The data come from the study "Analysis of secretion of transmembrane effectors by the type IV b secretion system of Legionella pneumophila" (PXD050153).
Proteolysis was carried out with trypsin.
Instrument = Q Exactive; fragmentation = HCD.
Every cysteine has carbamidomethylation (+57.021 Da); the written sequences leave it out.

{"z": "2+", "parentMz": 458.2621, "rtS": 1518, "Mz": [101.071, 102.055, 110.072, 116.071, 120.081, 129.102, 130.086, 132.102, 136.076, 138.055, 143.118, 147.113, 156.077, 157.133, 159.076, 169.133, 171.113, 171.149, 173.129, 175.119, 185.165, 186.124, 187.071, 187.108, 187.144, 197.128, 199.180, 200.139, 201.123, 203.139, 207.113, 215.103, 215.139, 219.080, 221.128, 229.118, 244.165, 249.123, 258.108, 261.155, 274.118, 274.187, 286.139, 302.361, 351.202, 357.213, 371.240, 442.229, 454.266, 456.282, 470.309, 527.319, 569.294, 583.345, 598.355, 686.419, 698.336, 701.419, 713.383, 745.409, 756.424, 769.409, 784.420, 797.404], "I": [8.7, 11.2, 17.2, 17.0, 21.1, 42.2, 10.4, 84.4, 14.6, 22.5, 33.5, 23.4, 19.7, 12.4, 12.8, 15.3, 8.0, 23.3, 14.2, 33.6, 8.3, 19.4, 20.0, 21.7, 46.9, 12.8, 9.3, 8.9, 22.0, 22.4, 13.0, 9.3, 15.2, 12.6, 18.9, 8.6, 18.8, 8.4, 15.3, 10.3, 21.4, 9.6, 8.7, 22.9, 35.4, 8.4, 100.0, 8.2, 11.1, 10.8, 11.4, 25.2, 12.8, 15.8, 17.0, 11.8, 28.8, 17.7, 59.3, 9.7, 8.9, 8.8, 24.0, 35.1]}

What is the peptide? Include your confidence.
KLDVAADAL
Confidence: 99%

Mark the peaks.
y1 at 132.102; y2 at 203.139; b3 at 357.213; b4 at 456.282; b5 at 527.319; b6 at 598.355; b7 at 713.383; b8 at 784.420; y5-H2O at 442.229; y8-H2O at 769.409; a8 at 756.424; int(AAD) at 258.108; int(DVA) at 286.139

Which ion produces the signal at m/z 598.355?
At m/z 598.355 the ion is b6, which denotes the first 6 residues (KLDVAA), charge 1+.

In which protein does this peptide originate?
Energy-dependent translational throttle protein EttA (ettA, A0A378K2R6), residues 145 to 153 (shared; other genes: 1).